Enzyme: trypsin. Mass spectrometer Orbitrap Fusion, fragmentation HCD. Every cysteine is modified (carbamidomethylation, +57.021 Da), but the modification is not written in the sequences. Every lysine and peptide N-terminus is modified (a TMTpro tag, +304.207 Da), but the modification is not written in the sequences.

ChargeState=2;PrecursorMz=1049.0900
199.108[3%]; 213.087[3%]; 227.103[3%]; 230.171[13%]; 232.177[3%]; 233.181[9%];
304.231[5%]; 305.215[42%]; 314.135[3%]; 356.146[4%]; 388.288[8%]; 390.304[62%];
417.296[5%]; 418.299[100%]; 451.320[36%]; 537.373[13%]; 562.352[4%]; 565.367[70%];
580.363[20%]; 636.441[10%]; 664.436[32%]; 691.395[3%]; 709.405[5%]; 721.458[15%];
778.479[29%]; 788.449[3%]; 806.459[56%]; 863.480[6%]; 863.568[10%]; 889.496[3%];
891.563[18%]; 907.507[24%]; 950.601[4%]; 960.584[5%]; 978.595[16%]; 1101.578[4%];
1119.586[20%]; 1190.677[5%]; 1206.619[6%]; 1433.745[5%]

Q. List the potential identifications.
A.
* IFVGGLSPDTPEEK 99%

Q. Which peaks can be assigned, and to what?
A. 451.320 -> y1 +K, 580.363 -> y2 +E, 709.405 -> y3 +E, 806.459 -> y4 +P, 907.507 -> y5 +T, 1119.586 -> y7 +PD, 1206.619 -> y8 +S, 1433.745 -> y11 +GGL, 418.299 -> b1 +I, 565.367 -> b2 +F, 664.436 -> b3 +V, 721.458 -> b4 +G, 778.479 -> b5 +G, 891.563 -> b6 +L, 978.595 -> b7 +S, 1190.677 -> b9 +PD, 562.352 -> y2-H2O, 691.395 -> y3-H2O, 788.449 -> y4-H2O, 889.496 -> y5-H2O, 1101.578 -> y7-H2O, 960.584 -> b7-H2O, 390.304 -> a1, 537.373 -> a2, 636.441 -> a3, 863.568 -> a6, 950.601 -> a7, 199.108 -> internal-TP, 213.087 -> internal-PD, 227.103 -> internal-PE, 314.135 -> internal-PDT, 356.146 -> internal-PEE, 305.215 -> intact tag

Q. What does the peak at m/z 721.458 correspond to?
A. The peak at m/z 721.458 belongs to b4, i.e. the first 4 residues (IFVG), charge 1+.